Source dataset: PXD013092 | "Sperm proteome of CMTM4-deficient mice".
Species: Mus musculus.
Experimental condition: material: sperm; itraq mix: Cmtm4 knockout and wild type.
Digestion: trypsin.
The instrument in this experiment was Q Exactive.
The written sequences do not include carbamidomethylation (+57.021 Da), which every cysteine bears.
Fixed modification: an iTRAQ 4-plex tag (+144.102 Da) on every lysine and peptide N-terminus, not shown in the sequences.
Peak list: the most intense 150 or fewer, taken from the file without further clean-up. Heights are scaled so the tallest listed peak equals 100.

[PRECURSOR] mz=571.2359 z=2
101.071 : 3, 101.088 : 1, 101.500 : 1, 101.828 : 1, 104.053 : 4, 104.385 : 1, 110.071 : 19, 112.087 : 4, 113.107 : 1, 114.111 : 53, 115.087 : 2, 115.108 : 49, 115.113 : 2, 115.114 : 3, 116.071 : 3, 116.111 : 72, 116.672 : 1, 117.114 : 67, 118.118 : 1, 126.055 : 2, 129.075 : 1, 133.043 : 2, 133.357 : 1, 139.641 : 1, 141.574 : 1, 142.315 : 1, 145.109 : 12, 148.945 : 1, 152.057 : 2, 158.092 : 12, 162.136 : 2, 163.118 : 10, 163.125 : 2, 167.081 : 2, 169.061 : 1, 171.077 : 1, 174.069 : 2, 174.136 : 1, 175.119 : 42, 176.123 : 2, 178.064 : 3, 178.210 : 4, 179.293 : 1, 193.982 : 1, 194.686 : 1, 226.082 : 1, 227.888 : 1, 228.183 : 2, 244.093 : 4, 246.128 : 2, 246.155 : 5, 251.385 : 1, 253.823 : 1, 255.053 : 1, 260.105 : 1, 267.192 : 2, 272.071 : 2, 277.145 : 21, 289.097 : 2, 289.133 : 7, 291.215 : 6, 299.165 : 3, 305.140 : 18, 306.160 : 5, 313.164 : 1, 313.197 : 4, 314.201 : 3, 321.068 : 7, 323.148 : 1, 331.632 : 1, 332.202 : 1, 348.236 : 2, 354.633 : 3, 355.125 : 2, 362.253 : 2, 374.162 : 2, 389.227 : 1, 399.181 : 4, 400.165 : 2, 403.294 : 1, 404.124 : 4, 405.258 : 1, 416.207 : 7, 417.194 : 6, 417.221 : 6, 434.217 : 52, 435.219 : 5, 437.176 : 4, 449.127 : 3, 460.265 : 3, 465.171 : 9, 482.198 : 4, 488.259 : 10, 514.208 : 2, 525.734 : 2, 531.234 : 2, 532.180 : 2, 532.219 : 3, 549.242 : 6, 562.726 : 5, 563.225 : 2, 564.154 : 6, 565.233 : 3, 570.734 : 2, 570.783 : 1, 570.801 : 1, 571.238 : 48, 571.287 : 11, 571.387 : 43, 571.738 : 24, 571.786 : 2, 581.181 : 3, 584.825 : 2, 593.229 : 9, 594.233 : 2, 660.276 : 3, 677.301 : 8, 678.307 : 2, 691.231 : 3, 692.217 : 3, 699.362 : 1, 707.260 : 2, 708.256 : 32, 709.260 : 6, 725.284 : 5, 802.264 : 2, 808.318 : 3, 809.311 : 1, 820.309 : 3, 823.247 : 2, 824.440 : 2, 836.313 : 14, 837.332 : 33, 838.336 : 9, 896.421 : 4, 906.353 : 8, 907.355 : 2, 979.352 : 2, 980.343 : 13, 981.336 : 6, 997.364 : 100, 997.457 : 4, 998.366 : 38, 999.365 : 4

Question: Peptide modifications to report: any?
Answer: No, there is none to report.

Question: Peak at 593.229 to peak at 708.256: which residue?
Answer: The gap amounts to 115.027; the matching residue is aspartate (D) at residue mass 115.027.

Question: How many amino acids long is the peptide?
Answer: 7 residues long.

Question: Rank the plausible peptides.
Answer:
1) CCQDQMR (confident)

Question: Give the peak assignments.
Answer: 101.07 [immonium Q], 104.05 [immonium M], 112.09 [immonium R-NH3], 114.11 [tag reporter], 115.11 [tag reporter], 115.11 [tag reporter], 115.11 [tag reporter], 116.11 [tag reporter], 117.11 [tag reporter], 118.12 [tag reporter iso1], 133.04 [immonium C(cam)], 145.11 [cleaved tag], 158.09 [y1-NH3], 175.12 [y1], 176.12 [y1 iso1], 244.09 [int QD], 260.11 [int QM], 277.15 [a1], 289.10 [int CQ], 289.13 [y2-NH3], 305.14 [b1], 306.16 [y2], 404.12 [int CQD], 416.21 [y3-H2O], 417.19 [y3-NH3], 434.22 [y3], 435.22 [y3 iso1], 437.18 [a2], 465.17 [b2], 531.23 [y4-H2O], 532.18 [int CQDQ], 532.22 [y4-NH3], 549.24 [y4], 562.73 [parent-NH3++], 563.23 [parent-NH3++ iso1], 565.23 [a3], 571.24 [parent++], 571.74 [parent++ iso1], 593.23 [b3], 594.23 [b3 iso1], 660.28 [y5-NH3], 677.30 [y5], 678.31 [y5 iso1], 691.23 [b4-NH3], 708.26 [b4], 709.26 [b4 iso1], 808.32 [a5], 820.31 [y6-NH3], 836.31 [b5], 837.33 [y6], 838.34 [y6 iso1]

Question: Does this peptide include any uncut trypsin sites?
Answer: Missed cleavages: none.

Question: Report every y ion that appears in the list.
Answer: y1, y2, y3, y4, y5 and y6.

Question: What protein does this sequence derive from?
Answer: Tektin-5 (Tekt5, G5E8A8), residues 224 to 230.

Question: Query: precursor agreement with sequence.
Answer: Compared with the calculated m/z (571.2371), the error amounts to -2.1 ppm.